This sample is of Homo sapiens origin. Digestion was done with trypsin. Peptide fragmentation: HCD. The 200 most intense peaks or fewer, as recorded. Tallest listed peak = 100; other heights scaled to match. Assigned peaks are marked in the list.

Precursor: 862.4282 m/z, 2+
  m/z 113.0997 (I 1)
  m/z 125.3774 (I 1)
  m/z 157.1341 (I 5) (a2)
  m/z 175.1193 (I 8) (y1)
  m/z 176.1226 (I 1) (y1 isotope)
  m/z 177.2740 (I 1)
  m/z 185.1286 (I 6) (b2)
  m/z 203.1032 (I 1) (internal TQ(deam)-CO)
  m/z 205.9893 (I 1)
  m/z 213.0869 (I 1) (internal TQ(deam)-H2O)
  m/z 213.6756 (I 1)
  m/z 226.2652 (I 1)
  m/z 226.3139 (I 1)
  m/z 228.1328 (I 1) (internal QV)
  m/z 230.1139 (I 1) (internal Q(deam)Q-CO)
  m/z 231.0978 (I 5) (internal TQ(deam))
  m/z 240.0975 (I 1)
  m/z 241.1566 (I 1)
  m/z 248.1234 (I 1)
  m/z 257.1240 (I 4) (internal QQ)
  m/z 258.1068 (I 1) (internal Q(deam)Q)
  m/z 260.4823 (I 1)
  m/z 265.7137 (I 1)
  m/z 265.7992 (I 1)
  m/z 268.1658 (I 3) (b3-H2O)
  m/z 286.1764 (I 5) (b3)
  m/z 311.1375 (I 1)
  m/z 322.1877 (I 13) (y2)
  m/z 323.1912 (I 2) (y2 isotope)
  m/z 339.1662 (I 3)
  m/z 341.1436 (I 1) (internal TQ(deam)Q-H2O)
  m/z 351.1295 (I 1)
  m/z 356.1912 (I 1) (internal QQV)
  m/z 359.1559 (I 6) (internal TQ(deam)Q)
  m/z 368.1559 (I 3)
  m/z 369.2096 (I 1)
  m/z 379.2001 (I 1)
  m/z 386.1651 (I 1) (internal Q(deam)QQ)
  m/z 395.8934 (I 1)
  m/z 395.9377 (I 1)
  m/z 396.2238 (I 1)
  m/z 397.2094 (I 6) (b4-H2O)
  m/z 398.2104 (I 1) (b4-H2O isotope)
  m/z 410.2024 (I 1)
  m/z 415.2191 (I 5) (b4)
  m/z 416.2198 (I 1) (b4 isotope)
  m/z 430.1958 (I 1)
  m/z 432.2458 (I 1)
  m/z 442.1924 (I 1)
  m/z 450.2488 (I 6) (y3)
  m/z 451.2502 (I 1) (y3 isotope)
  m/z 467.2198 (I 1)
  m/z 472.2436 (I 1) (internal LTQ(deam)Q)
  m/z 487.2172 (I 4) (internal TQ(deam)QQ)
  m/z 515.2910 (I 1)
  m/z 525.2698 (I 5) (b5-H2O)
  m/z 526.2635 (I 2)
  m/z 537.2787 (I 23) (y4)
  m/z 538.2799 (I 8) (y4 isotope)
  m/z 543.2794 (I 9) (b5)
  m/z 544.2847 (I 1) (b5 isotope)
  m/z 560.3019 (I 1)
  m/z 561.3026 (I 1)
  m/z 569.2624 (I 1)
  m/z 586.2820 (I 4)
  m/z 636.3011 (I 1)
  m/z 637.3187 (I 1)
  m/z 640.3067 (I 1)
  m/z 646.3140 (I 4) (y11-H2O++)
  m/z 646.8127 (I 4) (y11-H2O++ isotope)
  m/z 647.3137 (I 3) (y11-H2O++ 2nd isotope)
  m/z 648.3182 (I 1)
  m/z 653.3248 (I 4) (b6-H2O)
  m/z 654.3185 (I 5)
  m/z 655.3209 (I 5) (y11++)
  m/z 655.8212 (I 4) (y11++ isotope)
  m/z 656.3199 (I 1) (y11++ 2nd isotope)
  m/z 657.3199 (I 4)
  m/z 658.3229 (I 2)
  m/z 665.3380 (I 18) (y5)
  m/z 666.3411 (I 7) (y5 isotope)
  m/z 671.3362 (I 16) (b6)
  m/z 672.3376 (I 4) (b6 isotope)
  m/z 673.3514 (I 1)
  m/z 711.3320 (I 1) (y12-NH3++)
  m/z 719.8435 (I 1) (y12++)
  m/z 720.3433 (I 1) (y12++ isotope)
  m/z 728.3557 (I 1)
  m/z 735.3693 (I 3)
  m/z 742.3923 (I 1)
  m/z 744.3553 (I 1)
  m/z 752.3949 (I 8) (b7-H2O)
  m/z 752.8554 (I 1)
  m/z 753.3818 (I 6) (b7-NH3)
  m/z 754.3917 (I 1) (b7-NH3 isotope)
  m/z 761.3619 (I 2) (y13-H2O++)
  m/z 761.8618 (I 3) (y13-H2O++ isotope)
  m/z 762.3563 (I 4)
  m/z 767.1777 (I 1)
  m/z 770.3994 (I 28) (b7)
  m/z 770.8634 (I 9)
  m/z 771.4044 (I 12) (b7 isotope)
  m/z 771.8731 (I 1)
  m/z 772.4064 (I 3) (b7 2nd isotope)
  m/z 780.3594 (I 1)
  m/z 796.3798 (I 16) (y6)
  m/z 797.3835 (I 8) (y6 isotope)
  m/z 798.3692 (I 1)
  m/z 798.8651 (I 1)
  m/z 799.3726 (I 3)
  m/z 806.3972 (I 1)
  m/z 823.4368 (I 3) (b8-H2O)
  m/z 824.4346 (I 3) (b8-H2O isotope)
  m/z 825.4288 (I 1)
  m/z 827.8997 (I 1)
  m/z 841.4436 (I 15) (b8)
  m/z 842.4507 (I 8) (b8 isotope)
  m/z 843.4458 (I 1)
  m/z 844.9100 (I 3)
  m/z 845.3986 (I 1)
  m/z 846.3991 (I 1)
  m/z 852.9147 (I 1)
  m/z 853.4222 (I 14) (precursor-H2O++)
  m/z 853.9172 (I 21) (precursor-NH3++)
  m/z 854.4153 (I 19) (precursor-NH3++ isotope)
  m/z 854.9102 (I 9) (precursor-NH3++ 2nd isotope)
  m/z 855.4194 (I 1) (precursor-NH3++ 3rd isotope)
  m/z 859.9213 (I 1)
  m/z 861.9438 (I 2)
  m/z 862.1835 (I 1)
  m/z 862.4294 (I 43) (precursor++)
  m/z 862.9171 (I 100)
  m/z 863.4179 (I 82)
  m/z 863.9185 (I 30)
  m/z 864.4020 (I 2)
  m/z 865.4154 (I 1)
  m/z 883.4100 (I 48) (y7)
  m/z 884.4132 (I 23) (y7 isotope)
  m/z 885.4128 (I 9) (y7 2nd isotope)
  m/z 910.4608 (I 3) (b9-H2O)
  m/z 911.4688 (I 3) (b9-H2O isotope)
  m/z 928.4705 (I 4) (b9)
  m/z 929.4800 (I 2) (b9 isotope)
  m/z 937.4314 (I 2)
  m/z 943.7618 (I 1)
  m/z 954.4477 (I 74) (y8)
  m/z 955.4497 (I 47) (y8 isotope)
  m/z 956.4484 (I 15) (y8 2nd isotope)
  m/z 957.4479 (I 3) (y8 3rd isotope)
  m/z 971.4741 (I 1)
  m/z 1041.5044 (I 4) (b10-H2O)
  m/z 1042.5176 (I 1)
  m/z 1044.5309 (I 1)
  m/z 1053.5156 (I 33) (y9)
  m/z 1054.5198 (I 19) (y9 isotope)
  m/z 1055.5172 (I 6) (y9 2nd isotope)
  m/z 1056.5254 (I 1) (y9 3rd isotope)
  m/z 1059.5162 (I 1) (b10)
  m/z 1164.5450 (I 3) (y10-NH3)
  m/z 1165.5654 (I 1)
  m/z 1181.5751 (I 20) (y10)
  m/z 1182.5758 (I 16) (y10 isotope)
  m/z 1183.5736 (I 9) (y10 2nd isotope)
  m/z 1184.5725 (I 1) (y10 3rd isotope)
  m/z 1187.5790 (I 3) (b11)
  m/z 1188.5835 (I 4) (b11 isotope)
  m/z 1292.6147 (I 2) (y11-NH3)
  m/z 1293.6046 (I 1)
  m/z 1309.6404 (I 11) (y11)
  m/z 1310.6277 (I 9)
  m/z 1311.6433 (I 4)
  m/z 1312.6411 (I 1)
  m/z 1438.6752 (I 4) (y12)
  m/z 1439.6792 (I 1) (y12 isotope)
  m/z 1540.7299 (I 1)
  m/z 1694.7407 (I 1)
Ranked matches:
  ALTQ(deam)QQVASMQSQFR	98%
PTMs: deamidation on Q4
Calculated monoisotopic mass: 1722.8359 Da
Mass error: +3.4 ppm
Organism: Homo sapiens
Precursor neutral mass: 1722.842 Da